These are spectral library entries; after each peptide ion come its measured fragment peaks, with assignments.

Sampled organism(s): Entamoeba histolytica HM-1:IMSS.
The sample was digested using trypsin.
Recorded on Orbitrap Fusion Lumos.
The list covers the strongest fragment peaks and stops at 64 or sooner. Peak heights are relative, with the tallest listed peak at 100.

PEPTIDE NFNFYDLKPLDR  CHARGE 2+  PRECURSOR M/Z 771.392
(175.087,12.5)
(175.119,54.7) <y1>
(185.165,10.9)
(187.144,11.3)
(199.181,11.7)
(213.160,11.5)
(215.139,6.8)
(216.098,6.4)
(217.097,17.3)
(234.124,98.2) <a2>
(244.213,52.0)
(245.092,13.8) <b2-NH3>
(249.124,6.4)
(262.119,95.3) <b2>
(283.142,17.8)
(299.139,69.4)
(300.203,42.4)
(314.113,7.0)
(327.134,25.0)
(359.134,12.5) <b3-NH3>
(368.162,6.6)
(376.161,37.5) <b3>
(426.165,7.5) <internal FYD>
(478.207,8.0)
(483.256,9.8) <y4-NH3>
(500.283,100.0) <y4>
(510.279,10.6) <y8++>
(523.229,17.1) <b4>
(540.208,7.3) <internal NFYD>
(545.271,6.5)
(546.288,6.3)
(583.276,8.3)
(583.820,8.2)
(613.344,12.6)
(615.276,8.8)
(628.378,30.6) <y5>
(640.836,14.8) <y10++>
(668.385,27.8)
(677.391,42.9)
(719.360,10.2)
(730.822,10.9)
(741.461,55.6) <y6>
(762.880,6.2) <prec-NH3++>
(773.415,6.2)
(782.441,6.9)
(791.449,14.8)
(838.480,6.3) <y7-H2O>
(839.475,10.8)
(847.988,12.1)
(856.488,58.4) <y7>
(886.502,10.4)
(889.507,11.4)
(898.511,21.7)
(908.000,7.7)
(927.516,8.1)
(963.041,20.7)
(972.046,39.0)
(991.517,8.7)
(1019.551,86.9) <y8>
(1029.535,7.6)
(1166.622,46.4) <y9>
(1263.640,13.1) <y10-NH3>
(1280.664,48.4) <y10>
(1297.592,6.5)
Est. probability: 0.99

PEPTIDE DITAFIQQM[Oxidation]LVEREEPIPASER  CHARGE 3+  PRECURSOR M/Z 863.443
(183.113,4.0)
(183.149,5.3)
(185.165,10.3)
(197.129,3.9)
(201.123,100.0) <a2>
(207.113,3.9)
(219.113,3.5) <internal AF>
(229.118,41.1) <b2>
(233.165,7.7)
(242.149,4.7) <internal IQ>
(244.093,3.4)
(244.213,12.6)
(275.139,3.5)
(280.145,4.2) <y5++>
(286.140,4.0)
(294.146,3.4)
(296.160,4.2)
(300.204,4.7)
(312.155,42.0) <b3-H2O>
(320.160,14.8) <internal TAF>
(330.166,23.2) <b3>
(355.197,3.7)
(357.176,4.4)
(383.193,39.7) <b4-H2O>
(401.203,20.2) <b4>
(435.188,5.9)
(520.279,6.1) <a5>
(530.259,6.4) <b5-H2O>
(542.256,7.3) <y5-NH3>
(548.272,14.7) <b5>
(559.284,22.8) <y5>
(592.306,11.7) <y10++>
(637.320,4.1)
(647.824,3.1) <y11-H2O++>
(656.827,13.4) <y11++>
(661.355,3.2) <b6>
(706.362,11.1) <y12++>
(762.904,11.2) <y13++>
(769.419,47.1) <y7>
(804.420,6.6) <y14-CH4SO++>
(836.422,12.7) <y14++>
(859.442,3.5)
(859.942,5.3)
(868.451,19.2) <y15-CH4SO++>
(891.944,5.6) <y15-NH3++>
(898.461,7.3) <y8>
(900.451,22.0) <y15++>
(923.477,3.6)
(923.971,14.0)
(932.481,39.5) <y16-CH4SO++>
(955.969,16.0) <y16-NH3++>
(964.481,49.2) <y16++>
(989.023,41.8) <y17-CH4SO++>
(1003.506,3.2)
(1021.022,42.9) <y17++>
(1027.505,6.2) <y9>
(1054.552,3.6)
(1062.557,47.0) <y18-CH4SO++>
(1064.580,3.1)
(1094.556,38.3) <y18++>
(1098.076,21.9) <y19-CH4SO++>
(1130.074,20.2) <y19++>
(1148.600,25.6) <y20-CH4SO++>
(1180.601,21.9) <y20++>
Est. probability: 0.99

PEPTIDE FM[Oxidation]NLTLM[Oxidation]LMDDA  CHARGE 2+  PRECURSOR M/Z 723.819
(159.077,9.0)
(169.134,31.8)
(170.045,9.7)
(180.102,19.2)
(185.056,32.1)
(187.071,18.7) <y2-H2O>
(203.066,42.2) <internal DD-CO>
(203.118,9.8)
(205.082,65.2) <y2>
(214.087,69.8)
(217.137,44.6) <internal LM-CO>
(219.080,14.3) <internal MD-CO>
(228.135,10.7) <internal NL>
(231.061,100.0) <internal DD>
(231.114,10.1) <b2-CH4SO>
(233.132,28.2) <internal LM[Oxidation]-CO>
(245.132,22.9) <internal LM>
(247.075,35.0) <internal MD>
(261.127,50.1) <internal LM[Oxidation]>
(262.085,18.3) <internal M[Oxidation]N>
(284.087,8.6)
(295.111,52.8) <b2>
(302.098,18.5) <y3-H2O>
(311.171,11.2)
(320.108,30.3) <y3>
(359.683,24.2)
(360.159,26.0) <internal LMD>
(362.102,38.2) <internal MDD>
(362.175,14.4) <internal TLM[Oxidation]>
(374.211,9.7) <internal LM[Oxidation]L>
(375.170,14.1) <internal M[Oxidation]NL>
(392.168,22.8) <internal M[Oxidation]LM>
(409.154,51.8) <b3>
(433.139,12.0) <y4-H2O>
(433.202,13.3)
(442.208,49.4)
(451.149,20.3) <y4>
(458.205,9.3)
(475.184,23.1) <internal LMDD>
(477.217,9.7)
(494.242,15.8) <a4>
(507.195,11.6) <internal M[Oxidation]LMD>
(522.237,28.1) <b4>
(564.233,10.9) <y5>
(588.249,11.0)
(589.300,9.2)
(605.275,26.4) <b5-H2O>
(623.285,27.9) <b5>
(669.272,8.9)
(672.371,9.0) <b6-CH4SO>
(701.331,13.6)
(718.359,46.7) <b6-H2O>
(719.347,36.0) <b6-NH3>
(736.371,64.7) <b6>
(802.385,14.0)
(819.403,20.2) <b7-CH4SO>
(848.371,10.4)
(865.393,33.0) <b7-H2O>
(866.378,32.9) <b7-NH3>
(883.405,56.5) <b7>
(915.465,10.1)
(932.492,14.7) <b8-CH4SO>
(979.465,14.0) <b8-NH3>
(996.489,16.7) <b8>
Est. probability: 0.99

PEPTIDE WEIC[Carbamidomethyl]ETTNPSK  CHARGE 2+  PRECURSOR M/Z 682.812
(147.113,26.1) <y1>
(155.081,4.0)
(156.076,4.2)
(159.092,93.0) <W immonium>
(170.060,52.4)
(171.112,3.8)
(173.128,4.9)
(175.119,9.5)
(185.092,6.1) <internal PS>
(187.086,4.4)
(198.128,7.0)
(199.180,4.1)
(201.123,5.4)
(215.139,6.5)
(216.102,61.4)
(225.102,19.2)
(226.118,3.8)
(234.145,13.9) <y2>
(243.112,8.1)
(244.213,36.4)
(246.126,4.3) <internal IC[Carbamidomethyl]-CO>
(253.097,10.5)
(253.129,4.3)
(270.125,6.7)
(271.107,15.6)
(274.121,7.9) <internal IC[Carbamidomethyl]>
(288.134,41.9) <a2>
(290.081,10.5) <internal C[Carbamidomethyl]E>
(294.181,5.6)
(299.103,35.2)
(300.203,14.9)
(313.187,9.1) <y3-H2O>
(316.129,100.0) <b2>
(331.198,71.6) <y3>
(383.191,3.8)
(384.192,9.3)
(391.128,6.0) <internal C[Carbamidomethyl]ET>
(397.291,3.9)
(403.163,5.4) <internal EIC[Carbamidomethyl]>
(412.184,5.3)
(428.213,10.1) <y4-NH3>
(445.241,21.5) <y4>
(468.709,6.5) <y8++>
(474.164,5.7)
(546.288,17.1) <y5>
(588.204,6.1)
(606.218,7.4)
(647.336,29.1) <y6>
(650.370,6.5)
(664.800,8.6)
(665.288,4.1)
(674.296,6.1) <prec-NH3++>
(719.303,6.1)
(758.364,7.8) <y7-H2O>
(776.377,36.1) <y7>
(918.393,6.6) <y8-H2O>
(919.379,8.4) <y8-NH3>
(921.456,3.8)
(936.408,88.7) <y8>
(1031.468,5.6)
(1033.460,5.3)
(1049.491,84.5) <y9>
(1160.523,13.0) <y10-H2O>
(1178.536,34.0) <y10>
Est. probability: 0.99

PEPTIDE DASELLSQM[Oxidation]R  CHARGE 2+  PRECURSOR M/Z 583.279
(129.102,20.6)
(130.086,7.3)
(136.076,32.9)
(141.066,8.0)
(147.113,17.7)
(159.076,66.6) <a2>
(175.119,13.6) <y1>
(185.129,6.4)
(185.165,12.1)
(187.071,60.1) <b2>
(189.087,13.5)
(199.071,21.1)
(199.181,6.8)
(201.123,8.1)
(215.139,6.2)
(217.082,42.0)
(219.080,6.0)
(226.119,79.0)
(229.118,7.8)
(234.145,10.3)
(244.129,26.5)
(244.213,22.5)
(249.123,7.6)
(256.093,33.9) <b3-H2O>
(274.103,22.0) <b3>
(300.203,13.6)
(312.155,6.5) <internal SEL-H2O>
(322.155,7.4) <y2>
(330.166,22.2) <internal SEL>
(357.140,7.4)
(385.135,37.9) <b4-H2O>
(386.215,10.7) <y3-CH4SO>
(403.146,27.9) <b4>
(419.224,18.6)
(450.213,15.0) <y3>
(471.209,6.4)
(473.247,63.5) <y4-CH4SO>
(488.235,6.6) <a5>
(498.220,10.6) <b5-H2O>
(516.229,14.5) <b5>
(518.293,10.0)
(537.245,100.0) <y4>
(586.330,77.9) <y5-CH4SO>
(589.330,14.5)
(590.332,15.5)
(650.328,94.5) <y5>
(672.364,9.4)
(673.370,11.0)
(699.414,54.9) <y6-CH4SO>
(736.364,12.1)
(737.367,19.3)
(743.403,24.4)
(744.406,40.3)
(763.412,53.5) <y6>
(807.403,25.3)
(808.404,55.9)
(823.436,7.0)
(828.457,22.5) <y7-CH4SO>
(856.487,6.5)
(857.491,17.4)
(892.455,17.2) <y7>
(915.488,28.0) <y8-CH4SO>
(921.488,20.3)
(979.487,18.4) <y8>
Est. probability: 0.99

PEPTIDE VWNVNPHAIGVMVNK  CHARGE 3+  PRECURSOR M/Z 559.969
(157.133,17.4)
(159.092,58.3) <W immonium>
(169.133,15.9)
(170.060,15.6)
(171.149,39.2)
(175.119,29.1)
(186.124,37.8)
(187.087,38.8)
(187.144,12.0)
(195.088,13.7)
(199.181,10.5)
(201.123,18.5)
(207.113,43.3)
(214.119,34.4)
(215.139,10.7)
(226.119,24.5)
(230.113,11.9)
(235.121,10.8)
(244.129,18.5) <y2-NH3>
(244.213,100.0)
(249.160,16.8)
(258.160,60.3) <a2>
(261.156,51.8) <y2>
(267.117,10.8)
(284.104,12.4)
(286.155,33.4) <b2>
(300.203,32.6)
(301.130,24.2)
(320.124,11.0)
(328.163,10.6) <internal NVN>
(358.152,16.2)
(360.224,16.6) <y3>
(400.198,15.2) <b3>
(442.232,22.7)
(457.219,17.6)
(483.242,23.3)
(484.771,31.4) <y9++>
(491.265,14.8) <y4>
(533.297,26.2) <y10++>
(575.329,13.1) <internal PHAIGV>
(586.255,14.8)
(590.321,13.8) <y11++>
(598.270,34.0)
(631.290,11.2)
(644.845,10.9)
(647.355,23.5) <y6>
(676.366,10.8)
(687.333,12.5)
(696.874,24.0) <y13++>
(699.374,17.9)
(706.368,10.2)
(715.303,29.2)
(726.325,22.5)
(760.438,23.4) <y7>
(786.403,11.0)
(798.443,14.0)
(831.476,34.1) <y8>
(883.458,19.3)
(889.389,24.8)
(902.485,13.3)
(968.534,13.2) <y9>
(1002.468,10.2)
(1033.517,12.4)
(1065.587,45.7) <y10>
Est. probability: 0.99